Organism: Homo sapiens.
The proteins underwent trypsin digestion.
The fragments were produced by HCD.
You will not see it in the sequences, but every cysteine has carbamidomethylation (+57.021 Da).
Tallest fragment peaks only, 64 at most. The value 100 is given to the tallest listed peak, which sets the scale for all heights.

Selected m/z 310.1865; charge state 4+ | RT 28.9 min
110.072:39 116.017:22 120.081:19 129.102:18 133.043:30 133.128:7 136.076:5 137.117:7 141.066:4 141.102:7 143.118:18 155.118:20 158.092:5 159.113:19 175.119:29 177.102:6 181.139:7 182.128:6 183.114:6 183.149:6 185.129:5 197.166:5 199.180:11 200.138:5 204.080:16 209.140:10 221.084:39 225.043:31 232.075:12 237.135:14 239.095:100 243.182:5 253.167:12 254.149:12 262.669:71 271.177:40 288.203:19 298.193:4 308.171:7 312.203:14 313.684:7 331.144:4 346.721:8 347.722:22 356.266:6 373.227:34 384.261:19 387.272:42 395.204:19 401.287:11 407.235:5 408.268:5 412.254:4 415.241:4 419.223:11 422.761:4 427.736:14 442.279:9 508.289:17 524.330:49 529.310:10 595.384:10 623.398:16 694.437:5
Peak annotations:
  175.119 y1 +R
  288.203 y2 +I
  387.272 y3 +V
  524.330 y4 +H
  262.669 y4^2
  623.398 y5 +V
  312.203 y5^2
  694.437 y6 +A
  347.722 y6^2
  427.736 y7^2 +C
  200.138 b2 +KA
  271.177 b3 +A
  384.261 b4 +L
  308.171 b6^2 +CA
  158.092 y1-NH3
  419.223 y7-NH3^2
  182.128 b2-H2O
  183.114 b2-NH3
  253.167 b3-H2O
  254.149 b3-NH3
  243.182 a3
  356.266 a4
  185.129 internal AL
  204.080 internal CA-CO
  209.140 internal VH-CO
  232.075 internal CA
  237.135 internal VH
  331.144 internal CAV
  110.072 imm. H
  133.043 imm. C(cam)
Peptide call: KAALCAVHVIR
Estimated confidence: 99%
PTMs: only the fixed ones
Chemical formula: C54H96N18O13S
Calculated mass: 1236.7125 Da
Error: +3.5 ppm
From protein: AP-1 complex subunit gamma-1 (AP1G1, O43747)
Protein positions: 156-166